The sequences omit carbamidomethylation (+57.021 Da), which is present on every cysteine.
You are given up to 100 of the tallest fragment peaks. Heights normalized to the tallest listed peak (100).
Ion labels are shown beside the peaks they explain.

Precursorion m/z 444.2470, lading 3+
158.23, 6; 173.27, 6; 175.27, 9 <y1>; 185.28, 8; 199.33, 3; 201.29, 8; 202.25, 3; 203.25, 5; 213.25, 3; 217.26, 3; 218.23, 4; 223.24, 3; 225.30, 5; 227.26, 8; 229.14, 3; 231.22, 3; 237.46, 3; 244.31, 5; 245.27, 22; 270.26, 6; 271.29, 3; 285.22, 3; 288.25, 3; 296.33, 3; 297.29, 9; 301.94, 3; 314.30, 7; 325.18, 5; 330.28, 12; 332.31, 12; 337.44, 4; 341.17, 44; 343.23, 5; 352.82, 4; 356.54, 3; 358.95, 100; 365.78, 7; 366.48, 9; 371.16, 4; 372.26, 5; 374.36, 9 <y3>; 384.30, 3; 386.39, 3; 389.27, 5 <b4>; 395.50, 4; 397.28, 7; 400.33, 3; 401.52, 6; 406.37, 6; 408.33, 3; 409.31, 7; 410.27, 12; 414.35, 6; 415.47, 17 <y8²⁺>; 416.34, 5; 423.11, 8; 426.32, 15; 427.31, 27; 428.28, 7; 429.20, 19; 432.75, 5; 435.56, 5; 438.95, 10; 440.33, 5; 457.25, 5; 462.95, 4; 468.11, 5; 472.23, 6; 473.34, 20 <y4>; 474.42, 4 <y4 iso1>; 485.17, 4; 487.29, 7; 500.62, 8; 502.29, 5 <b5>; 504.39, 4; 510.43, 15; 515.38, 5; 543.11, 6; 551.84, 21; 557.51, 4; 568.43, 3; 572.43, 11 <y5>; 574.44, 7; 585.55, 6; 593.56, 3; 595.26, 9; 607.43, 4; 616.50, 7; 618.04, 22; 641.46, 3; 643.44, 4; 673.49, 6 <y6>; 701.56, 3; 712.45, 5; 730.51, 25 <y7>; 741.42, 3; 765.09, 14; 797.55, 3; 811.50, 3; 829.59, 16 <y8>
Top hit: CGNGIVGTVVKAR
Certainty: 0.99
Chemical formula: C55H99N19O17S; Matched intensity: 15%; Bonds covered: 8 of 12; Protein: PDZ and LIM domain protein 3 (PDLIM3, A0A6J0UD35); Protein's organism: Pogona vitticeps; Stretches of unproven order: C1-G4, K11-A12

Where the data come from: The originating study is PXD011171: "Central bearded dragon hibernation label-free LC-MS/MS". Sample from Pogona vitticeps. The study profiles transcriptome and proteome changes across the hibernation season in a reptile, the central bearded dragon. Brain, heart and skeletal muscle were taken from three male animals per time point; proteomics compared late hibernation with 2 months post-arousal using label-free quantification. The proteins had been digested by trypsin. Recorded on Orbitrap Fusion Lumos. Fragments were measured at unit resolution, so match them within 0.5 m/z.